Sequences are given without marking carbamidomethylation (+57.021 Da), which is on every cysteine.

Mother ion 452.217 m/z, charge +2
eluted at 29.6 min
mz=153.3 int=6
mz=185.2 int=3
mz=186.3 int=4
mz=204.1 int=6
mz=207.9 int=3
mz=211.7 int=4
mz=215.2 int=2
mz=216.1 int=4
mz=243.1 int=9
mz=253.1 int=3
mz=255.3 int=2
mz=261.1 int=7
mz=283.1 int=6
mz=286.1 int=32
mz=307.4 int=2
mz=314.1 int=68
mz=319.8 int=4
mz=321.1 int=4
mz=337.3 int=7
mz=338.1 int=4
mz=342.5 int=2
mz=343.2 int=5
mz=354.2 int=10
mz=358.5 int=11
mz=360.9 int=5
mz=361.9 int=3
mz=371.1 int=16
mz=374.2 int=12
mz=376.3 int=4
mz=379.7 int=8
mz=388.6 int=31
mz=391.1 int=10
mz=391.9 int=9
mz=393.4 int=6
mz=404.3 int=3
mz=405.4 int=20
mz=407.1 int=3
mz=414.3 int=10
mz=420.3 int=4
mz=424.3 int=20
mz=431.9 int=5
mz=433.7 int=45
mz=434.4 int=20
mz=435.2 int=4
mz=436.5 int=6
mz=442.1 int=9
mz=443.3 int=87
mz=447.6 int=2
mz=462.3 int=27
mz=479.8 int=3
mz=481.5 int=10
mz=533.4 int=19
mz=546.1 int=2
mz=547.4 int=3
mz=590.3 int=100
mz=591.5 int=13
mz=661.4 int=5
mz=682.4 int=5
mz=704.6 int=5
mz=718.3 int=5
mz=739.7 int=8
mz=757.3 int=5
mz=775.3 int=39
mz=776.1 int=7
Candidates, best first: {"GAGGAGAGGSGGK": "99%"}
Intensity explained: 63%; Backbone bonds with an ion: 9 of 12; Observed mass: 902.419 Da
Identified fragments:
| m/z | ion |
|---|---|
| 204.1 | y2 |
| 215.2 | a4 |
| 243.1 | b4 |
| 261.1 | y3 |
| 286.1 | a5 |
| 314.1 | b5 |
| 371.1 | b6 |
| 388.6 | y11^2+ |
| 405.4 | y5 |
| 424.3 | b7-18 |
| 442.1 | b7 |
| 443.3 | p-18^2+ |
| 462.3 | y6 |
| 533.4 | y7 |
| 590.3 | y8 |
| 661.4 | y9 |
| 682.4 | b11-18 |
| 718.3 | y10 |
| 775.3 | y11 |

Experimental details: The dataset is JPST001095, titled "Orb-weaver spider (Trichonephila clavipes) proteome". The sample was obtained from Trichonephila clavipes. Proteolytic enzyme: trypsin. Measured on LTQ Orbitrap. MS2 resolution: low (0.5 m/z tolerance).